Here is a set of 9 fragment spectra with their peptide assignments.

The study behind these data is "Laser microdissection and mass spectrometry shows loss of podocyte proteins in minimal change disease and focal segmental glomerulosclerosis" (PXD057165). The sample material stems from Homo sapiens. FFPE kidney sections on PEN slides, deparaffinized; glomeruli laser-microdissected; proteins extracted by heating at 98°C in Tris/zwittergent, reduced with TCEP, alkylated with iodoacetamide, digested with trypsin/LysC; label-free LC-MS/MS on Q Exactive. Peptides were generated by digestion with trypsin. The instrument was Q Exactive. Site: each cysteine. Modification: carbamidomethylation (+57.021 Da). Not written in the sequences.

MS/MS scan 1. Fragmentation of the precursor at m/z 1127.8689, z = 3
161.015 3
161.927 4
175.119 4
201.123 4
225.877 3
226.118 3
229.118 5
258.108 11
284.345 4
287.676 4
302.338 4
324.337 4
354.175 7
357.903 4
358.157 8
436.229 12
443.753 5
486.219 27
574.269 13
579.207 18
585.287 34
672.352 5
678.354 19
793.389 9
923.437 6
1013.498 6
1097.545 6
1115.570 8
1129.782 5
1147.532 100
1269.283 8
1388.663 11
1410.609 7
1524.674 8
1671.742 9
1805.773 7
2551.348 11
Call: DIEQVPQQPTYVQALFDFDPQEDGELGFR [good, 90%]
Formula: C152H221N37O51
Neutral mass: 3380.585 Da
Fragment matches:
175.12: y1
678.35: y6
793.39: y7
1147.53: y10
574.27: y10^2
1524.67: y13
1671.74: y14
229.12: b2
358.16: b3
486.22: b4
585.29: b5
201.12: a2
226.12: int(PQ)
258.11: int(EQ)
354.18: int(PQQ)

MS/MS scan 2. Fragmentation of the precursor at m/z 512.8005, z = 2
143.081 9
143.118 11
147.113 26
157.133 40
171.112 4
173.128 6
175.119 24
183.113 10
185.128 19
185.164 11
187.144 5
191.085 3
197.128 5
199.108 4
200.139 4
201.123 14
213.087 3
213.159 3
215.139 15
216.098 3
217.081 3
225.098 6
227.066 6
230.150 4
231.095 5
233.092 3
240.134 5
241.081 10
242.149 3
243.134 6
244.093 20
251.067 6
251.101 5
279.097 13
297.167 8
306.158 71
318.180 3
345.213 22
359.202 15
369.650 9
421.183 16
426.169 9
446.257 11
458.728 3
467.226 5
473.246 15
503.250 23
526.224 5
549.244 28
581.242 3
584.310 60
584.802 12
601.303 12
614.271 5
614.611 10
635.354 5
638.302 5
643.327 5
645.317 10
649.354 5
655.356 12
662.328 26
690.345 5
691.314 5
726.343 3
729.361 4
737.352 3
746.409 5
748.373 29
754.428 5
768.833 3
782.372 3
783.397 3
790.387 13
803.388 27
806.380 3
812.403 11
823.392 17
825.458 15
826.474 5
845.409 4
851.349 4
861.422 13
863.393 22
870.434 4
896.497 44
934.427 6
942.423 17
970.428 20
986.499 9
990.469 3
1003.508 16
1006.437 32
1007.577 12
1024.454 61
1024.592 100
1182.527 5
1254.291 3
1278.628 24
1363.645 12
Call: KAAVAPGPWK [good, 90%]
Formula: C49H77N13O11
Neutral mass: 1023.586 Da
Fragment matches:
147.11: y1
655.36: y6
754.43: y7
825.46: y8
896.50: y9
200.14: b2
183.11: b2-NH3
1024.59: prec

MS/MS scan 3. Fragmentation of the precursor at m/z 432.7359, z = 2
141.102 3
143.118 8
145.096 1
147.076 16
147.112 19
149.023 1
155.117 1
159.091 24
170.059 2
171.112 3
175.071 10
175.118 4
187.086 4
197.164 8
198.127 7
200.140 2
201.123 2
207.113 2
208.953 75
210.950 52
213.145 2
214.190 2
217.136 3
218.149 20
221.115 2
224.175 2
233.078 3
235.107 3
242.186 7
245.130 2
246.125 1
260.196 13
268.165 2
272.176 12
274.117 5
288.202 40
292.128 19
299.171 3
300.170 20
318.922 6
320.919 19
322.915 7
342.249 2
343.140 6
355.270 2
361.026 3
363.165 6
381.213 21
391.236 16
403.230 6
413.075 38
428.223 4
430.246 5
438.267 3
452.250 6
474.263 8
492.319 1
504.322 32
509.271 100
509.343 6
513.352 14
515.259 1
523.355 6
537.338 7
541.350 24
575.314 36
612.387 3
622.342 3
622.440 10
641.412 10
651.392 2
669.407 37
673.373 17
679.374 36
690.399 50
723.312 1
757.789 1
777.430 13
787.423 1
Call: SSWLMLK [firm, 99%]
Formula: C40H65N9O10S
Neutral mass: 863.457 Da
Fragment matches:
147.11: y1
260.20: y2
391.24: y3
504.32: y4
690.40: y5
777.43: y6
175.07: b2
242.19: y2-H2O
673.37: y5-NH3
343.14: b3-H2O
147.08: a2
159.09: immonium W

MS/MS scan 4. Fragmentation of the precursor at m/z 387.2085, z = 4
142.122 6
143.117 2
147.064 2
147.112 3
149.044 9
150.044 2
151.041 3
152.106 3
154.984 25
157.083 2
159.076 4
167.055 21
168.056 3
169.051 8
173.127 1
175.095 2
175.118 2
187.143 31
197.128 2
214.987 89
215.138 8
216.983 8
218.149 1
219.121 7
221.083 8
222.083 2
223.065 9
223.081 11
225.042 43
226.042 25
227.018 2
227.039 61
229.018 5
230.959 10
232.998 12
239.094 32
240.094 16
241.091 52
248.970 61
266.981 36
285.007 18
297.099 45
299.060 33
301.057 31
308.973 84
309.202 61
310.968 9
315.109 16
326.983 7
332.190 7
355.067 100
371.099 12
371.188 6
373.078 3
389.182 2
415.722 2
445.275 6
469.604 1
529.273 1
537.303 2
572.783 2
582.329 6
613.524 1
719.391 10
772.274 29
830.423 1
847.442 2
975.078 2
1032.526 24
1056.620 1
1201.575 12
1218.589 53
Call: LTIGEGQQHHLGGAK [good, 90%]
Formula: C66H108N22O21
Neutral mass: 1544.805 Da
Fragment matches:
147.11: y1
218.15: y2
332.19: y4
445.28: y5
582.33: y6
719.39: y7
847.44: y8
1032.53: y10
1218.59: y12
215.14: b2
830.42: y8-NH3
1201.58: y12-NH3
197.13: b2-H2O
187.14: a2

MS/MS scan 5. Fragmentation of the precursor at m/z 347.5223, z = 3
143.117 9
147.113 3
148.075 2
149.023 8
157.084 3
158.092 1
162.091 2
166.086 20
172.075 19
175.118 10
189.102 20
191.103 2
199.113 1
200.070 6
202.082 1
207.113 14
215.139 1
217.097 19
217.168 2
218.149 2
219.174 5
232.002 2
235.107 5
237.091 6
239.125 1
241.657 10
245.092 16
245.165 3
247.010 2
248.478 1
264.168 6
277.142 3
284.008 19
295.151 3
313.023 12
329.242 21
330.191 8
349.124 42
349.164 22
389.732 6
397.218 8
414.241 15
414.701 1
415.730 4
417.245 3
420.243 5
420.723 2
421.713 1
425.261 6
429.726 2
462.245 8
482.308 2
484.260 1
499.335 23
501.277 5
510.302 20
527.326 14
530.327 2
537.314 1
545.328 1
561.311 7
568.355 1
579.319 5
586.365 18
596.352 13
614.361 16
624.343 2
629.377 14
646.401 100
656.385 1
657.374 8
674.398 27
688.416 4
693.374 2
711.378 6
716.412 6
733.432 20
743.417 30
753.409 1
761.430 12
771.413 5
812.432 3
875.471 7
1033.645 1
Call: KREIFSNF [firm, 99%]
Formula: C48H73N13O13
Neutral mass: 1039.545 Da
Fragment matches:
166.09: y1
414.24: b3
527.33: b4
264.17: b4^2
674.40: b5
761.43: b6
875.47: b7
148.08: y1-H2O
397.22: b3-NH3
199.11: b3-NH3^2
510.30: b4-NH3
656.39: b5-H2O
657.37: b5-NH3
743.42: b6-H2O
429.73: b7-NH3^2
499.34: a4
646.40: a5
733.43: a6

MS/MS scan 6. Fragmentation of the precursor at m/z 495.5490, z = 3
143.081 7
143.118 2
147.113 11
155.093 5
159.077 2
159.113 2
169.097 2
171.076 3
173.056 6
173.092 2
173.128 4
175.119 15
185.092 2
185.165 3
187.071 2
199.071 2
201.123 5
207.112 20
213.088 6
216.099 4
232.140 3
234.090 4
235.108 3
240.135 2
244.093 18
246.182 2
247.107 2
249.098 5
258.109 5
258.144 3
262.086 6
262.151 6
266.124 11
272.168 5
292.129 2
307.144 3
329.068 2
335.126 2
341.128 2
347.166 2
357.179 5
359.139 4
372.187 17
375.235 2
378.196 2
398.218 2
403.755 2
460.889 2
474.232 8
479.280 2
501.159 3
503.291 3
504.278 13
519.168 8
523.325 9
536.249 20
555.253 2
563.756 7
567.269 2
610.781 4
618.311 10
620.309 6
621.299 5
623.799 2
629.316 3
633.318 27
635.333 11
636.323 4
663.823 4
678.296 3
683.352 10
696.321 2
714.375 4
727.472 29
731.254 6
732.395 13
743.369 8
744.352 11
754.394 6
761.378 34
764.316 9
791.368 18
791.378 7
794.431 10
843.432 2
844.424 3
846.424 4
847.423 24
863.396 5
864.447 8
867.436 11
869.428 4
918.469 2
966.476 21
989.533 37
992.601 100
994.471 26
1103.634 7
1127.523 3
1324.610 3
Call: CPTCPDACTFKK [good, 90%]
Formula: C61H97N17O20S3
Neutral mass: 1483.625 Da
Fragment matches:
147.11: y1
523.33: y4
683.35: y5
754.39: y6
869.43: y7
966.48: y8
563.76: y9^2
1324.61: y11
359.14: b3
519.17: b4
731.25: b6
341.13: b3-H2O
501.16: b4-H2O

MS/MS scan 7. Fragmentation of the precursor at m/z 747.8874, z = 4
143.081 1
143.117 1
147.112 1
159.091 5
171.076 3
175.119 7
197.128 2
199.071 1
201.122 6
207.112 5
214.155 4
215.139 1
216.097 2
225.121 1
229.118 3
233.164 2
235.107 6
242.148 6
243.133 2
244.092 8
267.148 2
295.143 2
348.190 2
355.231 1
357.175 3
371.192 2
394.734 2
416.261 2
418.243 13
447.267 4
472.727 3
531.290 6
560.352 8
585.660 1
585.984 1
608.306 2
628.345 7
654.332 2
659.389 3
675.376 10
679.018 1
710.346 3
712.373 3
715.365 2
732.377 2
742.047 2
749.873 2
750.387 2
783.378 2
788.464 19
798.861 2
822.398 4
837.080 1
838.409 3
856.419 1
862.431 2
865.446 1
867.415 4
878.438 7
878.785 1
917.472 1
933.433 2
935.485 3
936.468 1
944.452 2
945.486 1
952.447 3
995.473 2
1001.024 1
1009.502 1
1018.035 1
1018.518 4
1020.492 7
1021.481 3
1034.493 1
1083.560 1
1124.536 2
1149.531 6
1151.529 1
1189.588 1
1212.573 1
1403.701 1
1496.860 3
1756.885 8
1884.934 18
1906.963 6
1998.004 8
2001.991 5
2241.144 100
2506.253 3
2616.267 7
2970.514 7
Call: QLLQENEVQFLDKGDENTVIDLGSKR [good, 90%]
Formula: C128H210N36O46
Neutral mass: 2987.520 Da
Fragment matches:
175.12: y1
447.27: y4
560.35: y5
675.38: y6
788.46: y7
394.73: y7^2
1403.70: y13
1906.96: y17
1018.04: y18^2
679.02: y18^3
2506.25: y22
878.79: y23^3
242.15: b2
355.23: b3
945.49: y17-NH3^2
1009.50: y18-NH3^2
2616.27: y23-H2O
225.12: b2-NH3
838.41: b7-NH3
936.47: b8-H2O
1212.57: b10-NH3
214.16: a2
357.18: int(EVQ)
371.19: int(LQE)

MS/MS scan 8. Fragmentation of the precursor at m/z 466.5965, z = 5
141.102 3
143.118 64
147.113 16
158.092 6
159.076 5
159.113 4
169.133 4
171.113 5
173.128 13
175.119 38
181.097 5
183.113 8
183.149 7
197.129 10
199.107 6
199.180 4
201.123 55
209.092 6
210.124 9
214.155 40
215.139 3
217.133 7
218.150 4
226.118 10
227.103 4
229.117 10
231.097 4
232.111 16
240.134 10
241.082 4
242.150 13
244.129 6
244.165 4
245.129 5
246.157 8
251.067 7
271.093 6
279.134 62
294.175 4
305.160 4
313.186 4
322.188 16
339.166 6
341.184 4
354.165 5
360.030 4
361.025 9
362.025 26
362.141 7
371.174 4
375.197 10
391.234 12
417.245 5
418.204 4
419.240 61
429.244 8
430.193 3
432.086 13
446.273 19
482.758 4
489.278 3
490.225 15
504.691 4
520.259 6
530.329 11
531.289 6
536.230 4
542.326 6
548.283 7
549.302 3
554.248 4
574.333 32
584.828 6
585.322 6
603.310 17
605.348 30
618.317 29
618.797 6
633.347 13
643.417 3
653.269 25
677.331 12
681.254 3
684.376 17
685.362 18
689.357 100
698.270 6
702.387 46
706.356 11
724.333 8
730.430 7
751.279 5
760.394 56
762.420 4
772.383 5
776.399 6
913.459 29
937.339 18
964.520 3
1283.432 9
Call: CVCHGHADACDAKDPTDPFR [good, 90%]
Formula: C94H141N31O33S3
Neutral mass: 2327.946 Da
Fragment matches:
175.12: y1
322.19: y2
419.24: y3
210.12: y3^2
751.28: b6
937.34: b8
504.69: b9^2
1283.43: b11
158.09: y1-NH3
305.16: y2-NH3
232.11: a2

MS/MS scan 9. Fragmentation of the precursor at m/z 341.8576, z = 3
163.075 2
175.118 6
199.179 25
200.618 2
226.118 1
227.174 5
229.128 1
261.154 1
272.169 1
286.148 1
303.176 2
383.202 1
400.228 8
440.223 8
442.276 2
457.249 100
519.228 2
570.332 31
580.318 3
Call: ADGLPVAPQR [good, 90%]
Formula: C44H74N14O14
Neutral mass: 1022.551 Da
Fragment matches:
175.12: y1
303.18: y2
400.23: y3
200.62: y3^2
570.33: y5
286.15: y2-NH3
383.20: y3-NH3